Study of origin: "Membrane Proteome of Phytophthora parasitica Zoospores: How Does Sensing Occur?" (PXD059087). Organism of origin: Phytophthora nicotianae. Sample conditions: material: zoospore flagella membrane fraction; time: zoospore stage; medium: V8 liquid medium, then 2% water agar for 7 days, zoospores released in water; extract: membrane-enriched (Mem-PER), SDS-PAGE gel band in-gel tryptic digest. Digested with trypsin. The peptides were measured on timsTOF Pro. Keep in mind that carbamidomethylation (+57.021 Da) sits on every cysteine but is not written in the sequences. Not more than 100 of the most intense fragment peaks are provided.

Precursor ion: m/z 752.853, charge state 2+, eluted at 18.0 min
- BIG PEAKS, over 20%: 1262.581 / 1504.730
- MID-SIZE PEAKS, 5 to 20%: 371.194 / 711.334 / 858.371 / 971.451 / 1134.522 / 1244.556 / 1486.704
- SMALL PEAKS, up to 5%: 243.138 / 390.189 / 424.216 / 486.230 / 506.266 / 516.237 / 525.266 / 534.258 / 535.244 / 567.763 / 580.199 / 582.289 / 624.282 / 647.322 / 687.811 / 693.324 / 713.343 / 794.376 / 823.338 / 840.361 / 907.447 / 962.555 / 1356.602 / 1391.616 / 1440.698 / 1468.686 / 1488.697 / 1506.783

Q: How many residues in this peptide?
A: The peptide is 12 residues long.

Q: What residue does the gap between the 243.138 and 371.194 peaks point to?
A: Spacing 128.056 -> glutamine (Q), residue mass 128.059.

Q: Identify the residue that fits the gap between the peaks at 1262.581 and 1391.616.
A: A difference of 129.035 is observed; it matches glutamate (E), residue mass 129.043.

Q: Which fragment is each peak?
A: 1262.581 y(10) | 1244.556 b(10) | 858.371 y(7) | 1134.522 y(9) | 971.451 y(8) | 711.334 y(6) | 371.194 b(3) | 1391.616 y(11) | 582.289 y(5) | 794.376 b(6) | 534.258 b(4) | 687.811 y(11)-NH3^2 | 424.216 y(3) | 525.266 y(4) | 693.324 y(6)-H2O | 840.361 y(7)-H2O | 567.763 y(9)^2 | 506.266 a(4) | 243.138 b(2) | 486.230 y(8)^2

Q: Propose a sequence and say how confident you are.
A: LEQYLM(ox)EGTYNK
Probability correct: 0.99

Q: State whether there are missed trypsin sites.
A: No, none.

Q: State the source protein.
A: 26S proteasome non-ATPase regulatory subunit 8 A (AM587_10014919, A0A0W8C3J6), residues 145 to 156; it is shared, with other genes numbering 2.